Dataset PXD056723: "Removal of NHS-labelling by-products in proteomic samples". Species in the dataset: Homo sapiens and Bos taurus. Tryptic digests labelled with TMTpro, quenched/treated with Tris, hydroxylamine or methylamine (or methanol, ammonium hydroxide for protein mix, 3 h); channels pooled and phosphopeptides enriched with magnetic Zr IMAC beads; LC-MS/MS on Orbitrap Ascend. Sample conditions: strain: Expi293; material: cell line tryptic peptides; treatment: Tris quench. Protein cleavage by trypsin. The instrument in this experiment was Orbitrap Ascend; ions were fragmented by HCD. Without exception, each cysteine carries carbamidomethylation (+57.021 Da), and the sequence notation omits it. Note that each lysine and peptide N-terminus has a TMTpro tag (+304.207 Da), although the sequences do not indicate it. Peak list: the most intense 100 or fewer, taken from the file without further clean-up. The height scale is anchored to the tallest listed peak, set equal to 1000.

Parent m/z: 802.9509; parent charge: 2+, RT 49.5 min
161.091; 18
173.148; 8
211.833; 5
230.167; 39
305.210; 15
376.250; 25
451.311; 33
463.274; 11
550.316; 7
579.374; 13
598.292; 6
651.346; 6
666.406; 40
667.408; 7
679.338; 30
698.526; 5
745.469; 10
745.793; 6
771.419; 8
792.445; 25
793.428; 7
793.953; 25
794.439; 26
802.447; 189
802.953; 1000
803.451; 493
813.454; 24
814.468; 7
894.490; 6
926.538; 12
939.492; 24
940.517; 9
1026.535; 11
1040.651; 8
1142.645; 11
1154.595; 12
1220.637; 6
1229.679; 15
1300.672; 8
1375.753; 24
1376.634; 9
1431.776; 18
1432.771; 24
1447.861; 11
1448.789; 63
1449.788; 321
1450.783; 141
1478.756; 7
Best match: ASSELFSQK
ID confidence: 99%
Alternative assignments: nothing close
Error: -12.1 ppm
Intensity explained: 63%
Backbone bonds with an ion: 7 of 8
Precursor neutral mass: 1603.887 Da
Order taken from the database: E4-L5
Peak annotations: 802.953 p^2, 803.451 p^2 13C, 666.406 y3, 451.311 y1, 794.439 p-17^2, 376.250 b1, 793.953 p-18^2, 792.445 b5, 939.492 b6, 305.210 whole tag, 1229.679 y8, 579.374 y2, 1154.595 b8, 1026.535 b7, 1142.645 y7, 463.274 b2, 550.316 b3, 667.408 y3 13C